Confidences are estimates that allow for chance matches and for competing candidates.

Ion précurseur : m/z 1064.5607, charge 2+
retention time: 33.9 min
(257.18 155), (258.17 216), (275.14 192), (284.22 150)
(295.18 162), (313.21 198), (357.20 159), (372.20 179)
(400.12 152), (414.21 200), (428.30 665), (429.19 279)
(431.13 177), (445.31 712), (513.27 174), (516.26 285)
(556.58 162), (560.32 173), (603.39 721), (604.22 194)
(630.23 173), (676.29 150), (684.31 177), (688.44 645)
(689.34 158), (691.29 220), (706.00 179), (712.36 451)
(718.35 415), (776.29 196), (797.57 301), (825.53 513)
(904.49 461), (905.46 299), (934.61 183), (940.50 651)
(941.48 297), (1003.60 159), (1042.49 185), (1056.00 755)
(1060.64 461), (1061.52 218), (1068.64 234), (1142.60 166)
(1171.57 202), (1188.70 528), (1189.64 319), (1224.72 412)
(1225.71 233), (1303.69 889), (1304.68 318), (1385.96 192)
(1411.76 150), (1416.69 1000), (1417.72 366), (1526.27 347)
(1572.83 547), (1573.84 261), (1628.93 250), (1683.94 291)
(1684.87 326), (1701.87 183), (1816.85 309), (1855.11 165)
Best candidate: KALDQGVIDQGVWDSAGLQK (prob. 90%)
PTMs: none; Formula: C93H150N26O31; Error: +5.1 ppm; Explained intensity: 73%; Bond coverage: 14 of 19; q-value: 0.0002
Marked peaks:
(257.18 155) y2-H2O, (258.17 216) y2-NH3, (275.14 192) y2, (284.22 150) unassigned
(295.18 162) b3-H2O, (313.21 198) b3, (357.20 159) unassigned, (372.20 179) unassigned
(400.12 152) unassigned, (414.21 200) unassigned, (428.30 665) b4, (429.19 279) unassigned
(431.13 177) unassigned, (445.31 712) y4, (513.27 174) unassigned, (516.26 285) y5
(556.58 162) unassigned, (560.32 173) unassigned, (603.39 721) y6, (604.22 194) y6 isotope
(630.23 173) unassigned, (676.29 150) unassigned, (684.31 177) unassigned, (688.44 645) unassigned
(689.34 158) unassigned, (691.29 220) unassigned, (706.00 179) b13(2+), (712.36 451) b7
(718.35 415) y7, (776.29 196) unassigned, (797.57 301) a8, (825.53 513) b8
(904.49 461) y8, (905.46 299) y8 isotope, (934.61 183) unassigned, (940.50 651) b9
(941.48 297) b9 isotope, (1003.60 159) y9, (1042.49 185) y10-H2O, (1056.00 755) p-H2O(2+)
(1060.64 461) y10, (1061.52 218) y10 isotope, (1068.64 234) b10, (1142.60 166) unassigned
(1171.57 202) y11-NH3, (1188.70 528) y11, (1189.64 319) y11 isotope, (1224.72 412) b12
(1225.71 233) b12 isotope, (1303.69 889) y12, (1304.68 318) y12 isotope, (1385.96 192) unassigned
(1411.76 150) unassigned, (1416.69 1000) y13, (1417.72 366) y13 isotope, (1526.27 347) unassigned
(1572.83 547) y15, (1573.84 261) y15 isotope, (1628.93 250) unassigned, (1683.94 291) b16
(1684.87 326) b16 isotope, (1701.87 183) unassigned, (1816.85 309) unassigned, (1855.11 165) unassigned

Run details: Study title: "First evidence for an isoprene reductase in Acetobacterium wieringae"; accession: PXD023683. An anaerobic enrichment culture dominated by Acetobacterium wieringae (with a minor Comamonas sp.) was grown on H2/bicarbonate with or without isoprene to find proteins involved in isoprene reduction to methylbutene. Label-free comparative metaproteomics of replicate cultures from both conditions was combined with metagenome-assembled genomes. Experimental condition: organism: enrichment culture (Acetobacterium wieringae and Comamonas sp.); material: cells; medium: H2/bicarbonate minimal medium; treatment: no isoprene; time: 10 days. Peptides were produced with trypsin as the protease. Measured on Orbitrap Fusion Lumos (HCD). Expect fragment mass errors of up to 0.5 m/z.